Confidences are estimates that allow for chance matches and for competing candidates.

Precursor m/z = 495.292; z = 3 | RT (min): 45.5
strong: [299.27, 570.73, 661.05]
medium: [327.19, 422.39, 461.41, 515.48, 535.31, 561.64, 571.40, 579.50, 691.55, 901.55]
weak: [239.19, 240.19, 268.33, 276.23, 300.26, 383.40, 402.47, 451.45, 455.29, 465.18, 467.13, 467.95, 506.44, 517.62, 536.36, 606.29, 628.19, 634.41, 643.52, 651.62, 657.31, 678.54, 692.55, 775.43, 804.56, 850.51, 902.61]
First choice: YYQKPIGVLFKK
Probability: 99%
Modifications: none
Molecular formula: C74H114N16O16
Calculated monoisotopic mass: 1482.8599 Da
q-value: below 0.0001
Source protein: Cholesterol side-chain cleavage enzyme, mitochondrial (CYP11A1, P00189)
Protein positions: 132-143
Taxon: Bos taurus
Measured neutral mass: 1482.854 Da
Identified fragments:
* 268.33 = y(4)++
* 299.27 = a(2)
* 327.19 = b(2)
* 422.39 = y(3)
* 451.45 = y(8)++
* 455.29 = b(3)
* 515.48 = y(9)++
* 535.31 = y(4)
* 536.36 = y(4) iso1
* 579.50 = y(10)++
* 634.41 = y(5)
* 661.05 = y(11)++
* 691.55 = y(6)
* 692.55 = y(6) iso1
* 775.43 = b(6)-H2O
* 804.56 = y(7)
* 850.51 = b(7)
* 901.55 = y(8)
* 902.61 = y(8) iso1

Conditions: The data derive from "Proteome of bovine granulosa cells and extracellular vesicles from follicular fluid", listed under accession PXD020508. Species sampled: Bos taurus. Sample details: material: granulosa cells; setting: small antral follicles 3-6 mm; extract: SDS-PAGE 10 bands, in-gel trypsin digest. Protein digestion was performed with trypsin. Instrument of acquisition: LTQ Orbitrap Velos. Fragments were measured at unit resolution, so match them within 0.5 m/z.